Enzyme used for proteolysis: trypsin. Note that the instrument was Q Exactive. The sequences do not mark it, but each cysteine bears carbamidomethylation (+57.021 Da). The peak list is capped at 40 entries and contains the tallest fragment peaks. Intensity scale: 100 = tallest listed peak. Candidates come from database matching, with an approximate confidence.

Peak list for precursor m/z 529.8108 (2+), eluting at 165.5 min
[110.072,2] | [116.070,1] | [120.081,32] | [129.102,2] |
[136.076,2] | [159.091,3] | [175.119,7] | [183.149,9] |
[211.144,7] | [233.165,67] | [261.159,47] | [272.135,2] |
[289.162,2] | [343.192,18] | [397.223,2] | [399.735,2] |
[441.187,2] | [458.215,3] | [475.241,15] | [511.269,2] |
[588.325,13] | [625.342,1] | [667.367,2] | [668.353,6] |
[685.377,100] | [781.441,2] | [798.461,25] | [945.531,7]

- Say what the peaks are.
  175.119  y1 +R
289.162  y2 +N
475.241  y3 +W
588.325  y4 +L
685.377  y5 +P
343.192  y5++
798.461  y6 +L
399.735  y6++
945.531  y7 +F
261.159  b2 +LF
272.135  y2-NH3
458.215  y3-NH3
668.353  y5-NH3
781.441  y6-NH3
233.165  a2
183.149  int. LP-CO
211.144  int. LP
397.223  int. PLW
511.269  int. PLWN
120.081  imm F
159.091  imm W

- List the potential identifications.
  LFLPLWNR
Conf.: 99%
Close rivals: -

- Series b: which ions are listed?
  b2.